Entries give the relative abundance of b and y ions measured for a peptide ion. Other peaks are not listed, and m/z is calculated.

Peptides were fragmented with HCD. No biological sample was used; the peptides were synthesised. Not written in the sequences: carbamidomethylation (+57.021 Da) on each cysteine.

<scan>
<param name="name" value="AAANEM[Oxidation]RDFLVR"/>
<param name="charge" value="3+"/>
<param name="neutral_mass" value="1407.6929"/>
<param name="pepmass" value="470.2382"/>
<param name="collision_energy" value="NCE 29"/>
<mz_values>143.081 175.119 214.119 274.187 387.271 403.238 476.755 534.340 541.277 598.298 633.817 649.367 669.335</mz_values>
<intensity_values>27 6 3 2 3 3 9 7 10 36 100 2 32</intensity_values>
<assignment>"b2" "y1" "b3" "y2" "y3" "y6++" "y7++" "y4" "y8++" "y9++" "y10++" "y5" "y11++"</assignment>
</scan>

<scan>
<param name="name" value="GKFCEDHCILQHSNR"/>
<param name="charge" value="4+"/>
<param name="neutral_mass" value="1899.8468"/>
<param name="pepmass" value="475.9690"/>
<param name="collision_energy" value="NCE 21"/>
<mz_values>186.124 427.204 514.259 572.584</mz_values>
<intensity_values>10 10 10 100</intensity_values>
<assignment>"b2" "y10+++" "y8++" "y13+++"</assignment>
</scan>

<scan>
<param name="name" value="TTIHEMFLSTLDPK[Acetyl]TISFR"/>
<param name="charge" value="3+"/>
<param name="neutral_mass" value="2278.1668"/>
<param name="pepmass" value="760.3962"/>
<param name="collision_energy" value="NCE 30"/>
<mz_values>175.119 322.187 397.232 409.219 445.758 453.246 487.244 503.272 522.303 530.760 582.288 623.351 695.340 713.329 793.457 860.397 890.509 973.481 1005.536 1060.513 1118.620 1161.561 1219.668 1306.700 1389.672</mz_values>
<intensity_values>5 1 1 12 79 2 4 11 7 1 10 22 2 13 9 30 100 21 34 7 6 2 1 2 8</intensity_values>
<assignment>"y1" "y2" "y6++" "y3" "y7++" "b4" "b8++" "y8++" "y4" "b9++" "b5" "y5" "b12++" "b6" "y6" "b7" "y7" "b8" "y8" "b9" "y9" "b10" "y10" "y11" "b12"</assignment>
</scan>